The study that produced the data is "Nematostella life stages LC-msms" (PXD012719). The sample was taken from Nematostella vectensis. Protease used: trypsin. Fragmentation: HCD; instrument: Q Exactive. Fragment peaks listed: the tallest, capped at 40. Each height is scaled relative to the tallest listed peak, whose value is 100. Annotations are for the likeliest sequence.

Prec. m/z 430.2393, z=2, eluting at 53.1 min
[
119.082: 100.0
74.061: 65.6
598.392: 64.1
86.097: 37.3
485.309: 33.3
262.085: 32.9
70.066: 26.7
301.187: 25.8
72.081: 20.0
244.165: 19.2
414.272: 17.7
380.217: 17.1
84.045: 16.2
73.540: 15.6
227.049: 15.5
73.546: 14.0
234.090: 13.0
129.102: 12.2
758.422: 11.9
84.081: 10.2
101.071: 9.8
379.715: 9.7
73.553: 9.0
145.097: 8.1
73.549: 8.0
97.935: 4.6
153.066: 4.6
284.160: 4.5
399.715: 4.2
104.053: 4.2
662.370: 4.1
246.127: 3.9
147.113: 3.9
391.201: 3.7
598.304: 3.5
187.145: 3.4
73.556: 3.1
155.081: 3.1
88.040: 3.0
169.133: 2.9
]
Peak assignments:
- y1 +K, 147.113
- y2 +P, 244.165
- y3 +G, 301.187
- y4 +L, 414.272
- y5 +A, 485.309
- y6 +L, 598.392
- y7 +C(+57.02), 758.422
- y7²⁺, 379.715
- b2 +TC(+57.02), 262.085
- y1-H2O, 129.102
- y3-NH3, 284.160
- b6-H2O, 598.304
- a1, 74.061
- a2, 234.090
- internal-GP, 155.081
- P immonium, 70.066
- K-NH3 immonium, 84.081
- L/I immonium, 86.097
Proposed peptide: TC(+57.02)LALGPK (0.99)
PTMs: carbamidomethylation on C2
Monoisotopic mass: 858.4633 Da
Error: +0.8 ppm
Explained intensity: 59%
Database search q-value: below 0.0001
From protein: Transgelin (NEMVEDRAFT_v1g161196, A7RPC0)
Residues: 137-144